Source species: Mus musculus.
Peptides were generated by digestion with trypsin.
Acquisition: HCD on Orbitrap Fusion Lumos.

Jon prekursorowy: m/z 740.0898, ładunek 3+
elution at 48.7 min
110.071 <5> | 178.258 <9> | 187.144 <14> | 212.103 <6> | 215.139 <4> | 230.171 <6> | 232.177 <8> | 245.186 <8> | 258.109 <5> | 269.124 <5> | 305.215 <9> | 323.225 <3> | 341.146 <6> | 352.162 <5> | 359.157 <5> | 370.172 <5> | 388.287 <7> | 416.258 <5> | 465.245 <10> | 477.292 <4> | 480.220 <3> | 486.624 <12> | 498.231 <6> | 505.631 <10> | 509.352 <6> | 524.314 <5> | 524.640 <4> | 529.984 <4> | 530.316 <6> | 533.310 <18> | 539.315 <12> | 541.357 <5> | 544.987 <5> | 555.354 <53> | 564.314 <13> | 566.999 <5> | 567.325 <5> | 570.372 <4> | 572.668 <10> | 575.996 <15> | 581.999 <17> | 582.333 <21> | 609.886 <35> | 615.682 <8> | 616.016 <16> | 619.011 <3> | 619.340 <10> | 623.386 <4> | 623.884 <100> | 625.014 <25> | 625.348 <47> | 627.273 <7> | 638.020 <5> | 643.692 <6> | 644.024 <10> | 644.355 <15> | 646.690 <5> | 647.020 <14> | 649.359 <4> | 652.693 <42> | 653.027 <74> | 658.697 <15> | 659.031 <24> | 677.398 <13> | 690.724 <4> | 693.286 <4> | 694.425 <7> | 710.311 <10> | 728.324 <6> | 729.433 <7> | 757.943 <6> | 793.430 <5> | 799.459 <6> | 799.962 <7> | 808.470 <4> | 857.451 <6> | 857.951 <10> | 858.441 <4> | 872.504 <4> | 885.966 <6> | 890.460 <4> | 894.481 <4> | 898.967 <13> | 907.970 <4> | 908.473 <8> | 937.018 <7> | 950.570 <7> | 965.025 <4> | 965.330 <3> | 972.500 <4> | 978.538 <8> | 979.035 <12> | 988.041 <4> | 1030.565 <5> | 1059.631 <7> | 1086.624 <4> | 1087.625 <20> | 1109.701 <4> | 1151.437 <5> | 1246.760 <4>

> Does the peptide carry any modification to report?
Yes. To report: a TMTpro tag on the N-terminus, carbamidomethylation on C1 and a TMTpro tag on K4.

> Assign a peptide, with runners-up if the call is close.
(tmtpro)-C(cam)VIK(tmtpro)HPNGTQETIL
Estimated probability: 0.99
Close rivals: -

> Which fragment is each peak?
110.071 (imm(H)), 245.186 (y2), 269.124 (internal PNG), 305.215 (cleaved tag), 341.146 (internal TQE-H2O), 359.157 (internal TQE), 370.172 (internal PNGT), 465.245 (b1), 498.231 (internal PNGTQ), 555.354 (b4^2), 564.314 (b2), 623.884 (b5^2), 627.273 (internal PNGTQE), 677.398 (b3), 729.433 (b7^2), 757.943 (b8^2), 799.459 (b9-H2O^2), 799.962 (b9-H2O^2 M+1), 808.470 (b9^2), 872.504 (b10^2), 937.018 (b11^2), 972.500 (y9), 978.538 (b12-H2O^2), 979.035 (b12-NH3^2), 1109.701 (b4), 1246.760 (b5)

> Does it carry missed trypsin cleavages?
1: after K4.

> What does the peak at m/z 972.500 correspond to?
m/z 972.500 is due to y9, that is, the last 9 residues (PNGTQETIL), charge 1+.